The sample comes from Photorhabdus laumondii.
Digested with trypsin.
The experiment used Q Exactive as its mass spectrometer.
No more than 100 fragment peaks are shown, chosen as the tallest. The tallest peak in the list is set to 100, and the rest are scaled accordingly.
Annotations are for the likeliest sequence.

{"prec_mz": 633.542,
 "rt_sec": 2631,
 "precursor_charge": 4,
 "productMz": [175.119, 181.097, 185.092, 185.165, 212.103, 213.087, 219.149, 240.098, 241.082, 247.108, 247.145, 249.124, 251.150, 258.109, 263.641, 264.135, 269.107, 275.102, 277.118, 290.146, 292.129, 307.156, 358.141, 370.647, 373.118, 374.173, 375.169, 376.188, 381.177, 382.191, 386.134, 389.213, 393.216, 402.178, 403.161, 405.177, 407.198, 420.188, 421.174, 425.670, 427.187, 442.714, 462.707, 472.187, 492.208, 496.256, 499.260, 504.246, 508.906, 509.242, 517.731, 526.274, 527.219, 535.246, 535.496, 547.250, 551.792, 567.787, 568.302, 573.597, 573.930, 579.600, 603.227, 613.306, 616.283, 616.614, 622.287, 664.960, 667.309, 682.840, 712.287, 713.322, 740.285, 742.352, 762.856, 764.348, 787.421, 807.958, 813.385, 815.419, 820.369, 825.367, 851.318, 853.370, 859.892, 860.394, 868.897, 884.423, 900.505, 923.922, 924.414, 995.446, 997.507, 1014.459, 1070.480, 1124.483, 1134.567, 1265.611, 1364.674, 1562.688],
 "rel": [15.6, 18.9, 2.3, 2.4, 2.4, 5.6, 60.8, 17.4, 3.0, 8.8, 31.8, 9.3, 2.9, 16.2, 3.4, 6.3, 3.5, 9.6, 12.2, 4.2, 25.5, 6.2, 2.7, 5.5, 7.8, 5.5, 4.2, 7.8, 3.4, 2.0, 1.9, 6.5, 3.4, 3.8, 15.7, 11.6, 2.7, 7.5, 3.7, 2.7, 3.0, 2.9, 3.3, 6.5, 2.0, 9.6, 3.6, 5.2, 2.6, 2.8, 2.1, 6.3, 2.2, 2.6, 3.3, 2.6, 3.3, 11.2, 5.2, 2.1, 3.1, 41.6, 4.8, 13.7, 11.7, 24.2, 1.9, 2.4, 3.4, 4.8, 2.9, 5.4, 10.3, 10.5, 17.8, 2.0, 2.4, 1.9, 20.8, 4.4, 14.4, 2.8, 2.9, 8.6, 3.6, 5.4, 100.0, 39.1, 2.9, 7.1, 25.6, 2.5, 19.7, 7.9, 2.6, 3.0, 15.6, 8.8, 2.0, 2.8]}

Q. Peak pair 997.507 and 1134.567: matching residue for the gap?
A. Spacing 137.060 -> histidine (H), residue mass 137.059.

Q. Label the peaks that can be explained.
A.
y1: 175.119
int(PD-CO): 185.092
int(PD): 213.087
a2: 219.149
int(EQ-H2O): 240.098
b2: 247.145
int(FE-CO): 249.124
int(HL): 251.150
int(EQ): 258.109
y4++: 263.641
int(QY-CO): 264.135
int(MH): 269.107
int(FE): 277.118
y2: 290.146
int(QY): 292.129
y5++: 307.156
int(PDC(cam)): 373.118
b3: 376.188
int(MHL): 382.191
y3: 389.213
int(EQY-H2O): 403.161
int(FEQ): 405.177
y7++: 407.198
int(QYQ): 420.188
int(EQY): 421.174
y8++: 442.714
int(PDC(cam)V): 472.187
y9++: 499.260
b4: 504.246
y13+++: 508.906
y4-NH3: 509.242
y4: 526.274
y14+++: 547.250
y10++: 567.787
y15+++: 579.600
int(PDC(cam)VM): 603.227
y5: 613.306
y16+++: 622.287
b5: 667.309
y12++: 682.840
int(PDC(cam)VMH): 740.285
y6: 742.352
y13++: 762.856
y7: 813.385
y14++: 820.369
b14++: 859.892
b14++ isotope: 860.394
y15++: 868.897
y8: 884.423
y16-H2O++: 923.922
y16-NH3++: 924.414
y9: 997.507
y17++: 1014.459
y10: 1134.567
y11: 1265.611
y12: 1364.674

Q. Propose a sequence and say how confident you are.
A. VFEQYQPDC(cam)VMHLAAESHVDR (prob. 0.99)

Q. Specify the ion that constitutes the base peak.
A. That's y15++ at m/z 868.897, in other words the last 15 residues (PDCVMHLAAESHVDR), charge 2+.

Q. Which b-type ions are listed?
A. b2, b3, b4, b5 and b14.

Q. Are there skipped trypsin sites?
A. Count: 0.

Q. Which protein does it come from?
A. dTDP-glucose 4,6-dehydratase (rffG, A0A6L9JJ26), residues 69 to 89.